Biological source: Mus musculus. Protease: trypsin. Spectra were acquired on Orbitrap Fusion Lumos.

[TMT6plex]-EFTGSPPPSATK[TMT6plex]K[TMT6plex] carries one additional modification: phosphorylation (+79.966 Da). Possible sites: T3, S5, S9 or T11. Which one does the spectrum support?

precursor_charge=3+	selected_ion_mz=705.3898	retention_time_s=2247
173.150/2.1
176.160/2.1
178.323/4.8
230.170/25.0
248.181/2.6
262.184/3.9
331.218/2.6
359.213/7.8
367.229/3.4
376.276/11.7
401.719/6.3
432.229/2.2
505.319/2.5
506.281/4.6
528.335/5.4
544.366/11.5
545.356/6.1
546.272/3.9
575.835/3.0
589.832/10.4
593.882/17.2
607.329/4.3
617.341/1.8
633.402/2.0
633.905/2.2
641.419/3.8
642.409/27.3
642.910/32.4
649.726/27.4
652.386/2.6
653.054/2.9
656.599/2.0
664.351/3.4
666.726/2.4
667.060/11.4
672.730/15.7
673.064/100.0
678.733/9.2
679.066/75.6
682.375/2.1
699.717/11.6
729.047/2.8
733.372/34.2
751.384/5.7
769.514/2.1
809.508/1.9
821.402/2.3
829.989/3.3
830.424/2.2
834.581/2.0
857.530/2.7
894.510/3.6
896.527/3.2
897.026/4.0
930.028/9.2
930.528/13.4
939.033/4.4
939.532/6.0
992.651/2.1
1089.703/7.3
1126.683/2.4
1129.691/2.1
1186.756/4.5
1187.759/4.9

Position of the modification: S5. Written out: [TMT6plex]-EFTGS[Phospho]PPPSATK[TMT6plex]K[TMT6plex]. A fit to b3 at 607.329 and b4 at 664.351 is obtained with S5 and not with T3. y7(2+) at 593.882, y8(2+) at 642.409 and y6 at 1089.703 can be explained by S5 but not by S9. For y7(2+) at 593.882, y8(2+) at 642.409 and y6 at 1089.703, S5 gives a match and placement on T11 gives none.

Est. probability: 99%
Interpreted peaks:
y1 376.28
y3 834.58
y5 992.65
y6 1089.70
y6(2+) 545.36
y7 1186.76
y7(2+) 593.88
y8(2+) 642.41
b1 359.21
b2 506.28
b3 607.33
b4 664.35
y8-H2O(2+) 633.40
b5-H3PO4 733.37
b6-H3PO4 830.42
a1 331.22
precursor-H3PO4(3+) 672.73
precursor-NH3(3+) 699.72
intact tag 230.17
y8-H2O(2+) isotope 633.91
y8(2+) isotope 642.91
y7 isotope 1187.76